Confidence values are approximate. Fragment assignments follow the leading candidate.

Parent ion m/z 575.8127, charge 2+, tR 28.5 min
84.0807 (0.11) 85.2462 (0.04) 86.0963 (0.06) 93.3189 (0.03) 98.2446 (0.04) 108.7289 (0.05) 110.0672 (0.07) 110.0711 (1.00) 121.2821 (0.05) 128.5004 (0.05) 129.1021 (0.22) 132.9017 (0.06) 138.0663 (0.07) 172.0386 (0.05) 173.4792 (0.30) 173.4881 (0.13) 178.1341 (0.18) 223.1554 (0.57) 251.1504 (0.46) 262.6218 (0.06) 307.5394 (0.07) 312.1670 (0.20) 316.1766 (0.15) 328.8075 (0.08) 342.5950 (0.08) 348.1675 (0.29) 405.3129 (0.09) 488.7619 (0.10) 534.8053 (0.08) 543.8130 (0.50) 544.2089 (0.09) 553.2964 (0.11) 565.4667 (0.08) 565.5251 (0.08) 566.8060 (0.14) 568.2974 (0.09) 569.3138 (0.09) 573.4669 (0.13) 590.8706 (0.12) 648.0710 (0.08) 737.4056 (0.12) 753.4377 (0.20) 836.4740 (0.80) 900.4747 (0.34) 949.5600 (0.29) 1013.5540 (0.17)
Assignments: 312.17 is y3 +HGV; 569.31 is y5 +TR; 753.44 is y7 +AI; 900.47 is y8 +M(ox); 1013.55 is y9 +L; 251.15 is b2 +HL; 488.76 is b8^2+; 836.47 is y8-CH4SO; 949.56 is y9-CH4SO; 223.16 is a2; 543.81 is precursor-CH4SO^2+; 566.81 is precursor-H2O^2+; 86.10 is immonium L/I; 110.07 is immonium H
Candidates, best first:
1. HLM(ox)AITRHGV - 0.99
Elemental formula: C49H83N17O13S | Calculated mass: 1149.6077 Da | Error: +2.7 ppm | Backbone bonds with an ion: 6 of 9 | Taxon: Homo sapiens | Measured neutral mass: 1149.611 Da | Residues whose order the peaks leave open: A4-I5, T6-R7, G9-V10

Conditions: The sample analysed here came from Homo sapiens. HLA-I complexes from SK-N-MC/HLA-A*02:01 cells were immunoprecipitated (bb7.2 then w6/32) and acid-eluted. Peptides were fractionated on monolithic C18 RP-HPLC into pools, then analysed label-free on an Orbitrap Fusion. Experimental condition: run type: fraction series; strain: SK-N-MC expressing HLA-A*02:01; material: cells; health: Ewing sarcoma; treatment: interferon gamma; dose: 100 IU/mL; time: 24 h; extract: HLA class I peptides (bb7.2 immunoprecipitation); fraction: 6. No protease was added before measurement. The measurements used Orbitrap Fusion as the mass spectrometer and HCD for fragmentation.